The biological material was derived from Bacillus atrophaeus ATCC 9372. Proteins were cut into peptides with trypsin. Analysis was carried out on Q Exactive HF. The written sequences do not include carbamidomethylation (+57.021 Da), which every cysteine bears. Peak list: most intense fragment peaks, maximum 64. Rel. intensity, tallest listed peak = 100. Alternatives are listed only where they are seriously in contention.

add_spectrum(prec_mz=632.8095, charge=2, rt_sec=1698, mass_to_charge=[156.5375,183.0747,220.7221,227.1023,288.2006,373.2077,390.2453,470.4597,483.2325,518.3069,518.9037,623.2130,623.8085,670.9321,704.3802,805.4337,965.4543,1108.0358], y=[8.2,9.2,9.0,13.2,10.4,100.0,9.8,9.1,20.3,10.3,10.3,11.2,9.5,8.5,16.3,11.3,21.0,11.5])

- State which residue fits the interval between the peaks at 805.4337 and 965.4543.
  The interval measures 160.0206 and matches cysteine (C) with carbamidomethylation, residue mass 160.0306.

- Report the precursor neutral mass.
  1263.604 Da; that is (m/z − 1.00728) times 2.

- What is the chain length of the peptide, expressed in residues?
  It contains 10 residues.

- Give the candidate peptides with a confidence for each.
  EAVCTWQSKR, probability 99%

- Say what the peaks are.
  965.4543 y7, 483.2325 y7^2+, 704.3802 y5, 805.4337 y6, 518.3069 y4, 390.2453 y3, 623.8085 precursor-H2O^2+, 183.0747 b2-H2O